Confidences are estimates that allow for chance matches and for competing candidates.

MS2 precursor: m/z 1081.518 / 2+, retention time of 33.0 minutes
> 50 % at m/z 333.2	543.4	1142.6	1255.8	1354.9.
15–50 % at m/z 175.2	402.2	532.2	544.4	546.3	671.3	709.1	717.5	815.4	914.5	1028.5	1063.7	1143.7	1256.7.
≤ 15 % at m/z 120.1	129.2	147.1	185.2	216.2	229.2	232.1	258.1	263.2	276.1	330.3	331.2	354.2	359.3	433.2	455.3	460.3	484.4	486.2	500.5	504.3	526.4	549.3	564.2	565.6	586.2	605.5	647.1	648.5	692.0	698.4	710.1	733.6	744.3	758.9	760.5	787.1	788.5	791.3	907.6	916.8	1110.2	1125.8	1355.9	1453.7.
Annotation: 175.2 y1 +R | 276.1 y2 +T | 333.2 y3 +G | 543.4 y5 +PI | 671.3 y6 +Q | 914.5 y8 +NE | 1028.5 y9 +N | 1142.6 y10 +N | 1255.8 y11 +L | 1354.9 y12 +V | 1453.7 y13 +V | 263.2 b2 +FD | 549.3 b5 +TNA | 709.1 b6 +C(+57.02) | 907.6 b8 +VV | 258.1 y2-H2O | 526.4 y5-NH3 | 460.3 b4-H2O | 532.2 b5-NH3 | 791.3 b7-NH3 | 544.4 y5 13C | 710.1 b6 13C | 1143.7 y10 13C | 1256.7 y11 13C | 1355.9 y12 13C
Top candidate: FDTNAC(+57.02)VVLNNNEQPIGTR 99%
Protein: Large ribosomal subunit protein uL14 (rplN, P57581)
Measured neutral mass: 2161.021 Da
Stretches of unproven order: F1-D2, T3-A5, N12-E13, P15-I16

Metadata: Source species: Buchnera aphidicola str. APS (Acyrthosiphon pisum). Tests a procedure to isolate flagellum basal body complexes from the membrane of the aphid endosymbiont Buchnera aphidicola. Samples were taken at five successive purification steps (lysate, pH 10, first spin, third spin, final pellet) and analysed by proteomics to follow the enrichment of flagellum-related proteins. Buchnera cells isolated from pea aphids, lysed (lysozyme, EDTA, Triton, DNase), pH 10, 5000g spins, 30,000g pellet in TET buffer; SDS-PAGE bands excised; C18 nanoLC-MS/MS on Orbitrap Fusion, HCD; SEQUEST/Proteome Discoverer. Experimental condition: strain: APS (symbiont of Acyrthosiphon pisum); material: Buchnera cells isolated from pea aphids; host: Acyrthosiphon pisum line LSR1, 4th instar. enzyme=trypsin. Measured on Orbitrap Fusion. Expect fragment mass errors of up to 0.5 m/z.